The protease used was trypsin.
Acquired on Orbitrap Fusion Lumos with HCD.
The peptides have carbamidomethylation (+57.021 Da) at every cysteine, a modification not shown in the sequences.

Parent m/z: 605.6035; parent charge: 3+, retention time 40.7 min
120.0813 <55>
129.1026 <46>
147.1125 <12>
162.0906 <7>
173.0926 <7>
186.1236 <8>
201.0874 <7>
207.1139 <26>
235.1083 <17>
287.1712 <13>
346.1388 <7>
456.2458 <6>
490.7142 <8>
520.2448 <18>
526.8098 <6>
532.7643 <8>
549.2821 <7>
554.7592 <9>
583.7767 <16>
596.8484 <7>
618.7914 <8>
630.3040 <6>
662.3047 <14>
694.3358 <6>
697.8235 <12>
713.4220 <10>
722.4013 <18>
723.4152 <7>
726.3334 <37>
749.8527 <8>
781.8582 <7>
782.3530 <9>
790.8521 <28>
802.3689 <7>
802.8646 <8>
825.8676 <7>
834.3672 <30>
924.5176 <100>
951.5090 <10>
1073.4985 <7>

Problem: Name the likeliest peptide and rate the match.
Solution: FSEGASYSDHTLPM(+15.99)EK [very high]

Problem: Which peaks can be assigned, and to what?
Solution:
- 120.0813: Imm-F
- 129.1026: y1-H2O
- 147.1125: y1
- 207.1139: a2
- 235.1083: b2
- 346.1388: b3-H2O
- 456.2458: y4-CH4SO
- 520.2448: y4
- 618.7914: y10 2+
- 630.3040: y11-CH4SO 2+
- 662.3047: y11 2+
- 694.3358: y13-CH4SO 2+
- 697.8235: y12 2+
- 726.3334: y13 2+
- 781.8582: y14-H2O 2+
- 782.3530: y14-H2O 2+ iso1
- 790.8521: y14 2+
- 802.3689: y15-CH4SO 2+
- 802.8646: y15-CH4SO 2+ iso1
- 825.8676: y15-NH3 2+
- 834.3672: y15 2+
- 1073.4985: y9

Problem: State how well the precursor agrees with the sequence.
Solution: Taking 605.6016 as the calculated m/z, the error equals +3.2 ppm.

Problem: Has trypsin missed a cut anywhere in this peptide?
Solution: No site was missed.

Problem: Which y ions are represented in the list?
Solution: y1, y4, y9, y10, y11, y12, y13, y14 and y15.